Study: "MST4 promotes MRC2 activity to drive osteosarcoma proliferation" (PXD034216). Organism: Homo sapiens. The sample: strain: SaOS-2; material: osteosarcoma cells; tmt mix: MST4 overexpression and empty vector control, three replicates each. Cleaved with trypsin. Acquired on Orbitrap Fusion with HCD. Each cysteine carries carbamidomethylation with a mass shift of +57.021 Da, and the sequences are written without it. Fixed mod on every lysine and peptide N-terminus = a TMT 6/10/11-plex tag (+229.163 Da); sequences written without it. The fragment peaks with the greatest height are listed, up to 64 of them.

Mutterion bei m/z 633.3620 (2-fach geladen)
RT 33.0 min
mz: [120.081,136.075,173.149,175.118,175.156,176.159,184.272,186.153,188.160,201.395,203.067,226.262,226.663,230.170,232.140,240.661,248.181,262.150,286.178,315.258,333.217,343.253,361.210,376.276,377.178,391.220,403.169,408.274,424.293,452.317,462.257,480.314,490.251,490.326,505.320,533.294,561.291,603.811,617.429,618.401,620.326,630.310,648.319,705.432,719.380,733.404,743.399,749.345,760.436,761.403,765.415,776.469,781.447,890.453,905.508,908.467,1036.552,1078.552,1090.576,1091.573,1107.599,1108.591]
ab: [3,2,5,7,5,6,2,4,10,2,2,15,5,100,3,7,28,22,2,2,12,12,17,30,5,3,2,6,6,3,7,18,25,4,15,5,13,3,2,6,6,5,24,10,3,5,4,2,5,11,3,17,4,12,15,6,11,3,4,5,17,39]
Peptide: MQ[+0.9840]ASIEK
ID confidence: confident, 99%
Elemental formula: C49[13C]8H98N10[15N]2O17S | Error: -0.6 ppm | Intensity explained: 52% | Cleavages seen: 6 of 6 | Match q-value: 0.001 | Measured neutral mass: 1264.709 Da
Ions assigned: 376.276 y1, 505.320 y2, 618.401 y3, 705.432 y4, 776.469 y5, 905.508 y6, 361.210 b1, 490.251 b2, 561.291 b3, 648.319 b4, 761.403 b5, 890.453 b6, 630.310 b4-H2O, 743.399 b5-H2O, 333.217 a1, 462.257 a2, 533.294 a3, 620.326 a4, 230.170 tag ion